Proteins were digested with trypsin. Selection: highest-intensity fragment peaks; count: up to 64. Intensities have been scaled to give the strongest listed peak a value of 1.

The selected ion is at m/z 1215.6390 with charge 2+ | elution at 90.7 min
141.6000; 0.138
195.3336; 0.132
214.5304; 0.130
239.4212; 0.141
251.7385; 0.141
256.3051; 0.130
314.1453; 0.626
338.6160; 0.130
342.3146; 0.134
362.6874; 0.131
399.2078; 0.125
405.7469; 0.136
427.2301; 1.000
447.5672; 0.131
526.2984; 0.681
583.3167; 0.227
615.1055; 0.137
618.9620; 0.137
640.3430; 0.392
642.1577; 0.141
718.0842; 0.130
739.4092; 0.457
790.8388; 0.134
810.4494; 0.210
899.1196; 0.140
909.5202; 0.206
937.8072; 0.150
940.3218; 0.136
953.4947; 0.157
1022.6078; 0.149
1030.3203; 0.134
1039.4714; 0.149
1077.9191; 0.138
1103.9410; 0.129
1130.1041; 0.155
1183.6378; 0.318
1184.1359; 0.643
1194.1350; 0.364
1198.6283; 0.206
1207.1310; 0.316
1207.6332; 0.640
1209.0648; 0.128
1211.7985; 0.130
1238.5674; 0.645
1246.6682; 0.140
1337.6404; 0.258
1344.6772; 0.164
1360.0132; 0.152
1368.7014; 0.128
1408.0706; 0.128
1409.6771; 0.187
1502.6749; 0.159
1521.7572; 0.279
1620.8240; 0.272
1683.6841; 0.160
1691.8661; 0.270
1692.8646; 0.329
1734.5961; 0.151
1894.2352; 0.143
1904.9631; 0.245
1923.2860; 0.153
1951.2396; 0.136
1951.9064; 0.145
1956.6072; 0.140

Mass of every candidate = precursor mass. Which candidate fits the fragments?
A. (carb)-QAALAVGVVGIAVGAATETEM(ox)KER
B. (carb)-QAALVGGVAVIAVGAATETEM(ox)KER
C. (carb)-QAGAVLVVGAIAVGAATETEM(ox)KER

The answer is (carb)-QAALVGGVAVIAVGAATETEM(ox)KER, option B. Looking at matched b and y ions, we get 9 for A, 17 for B and 8 for C.

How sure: highly likely
Peaks accounted for:
- 427.2301: b4
- 526.2984: b5
- 1238.5674: y11
- 1184.1359: precursor-CH4SO²⁺ isotope
- 1207.6332: precursor-NH3²⁺ isotope
- 314.1453: b3
- 739.4092: b8
- 640.3430: b7
- 1692.8646: y16 isotope
- 1183.6378: precursor-CH4SO²⁺
- 1207.1310: precursor-NH3²⁺
- 1521.7572: y14
- 1620.8240: y15
- 1691.8661: y16
- 1337.6404: y12
- 1904.9631: y19
- 583.3167: b6
- 810.4494: b9
- 909.5202: b10
- 1344.6772: y13-CH4SO
- 1130.1041: y23²⁺
- 1022.6078: b11
- 1039.4714: y8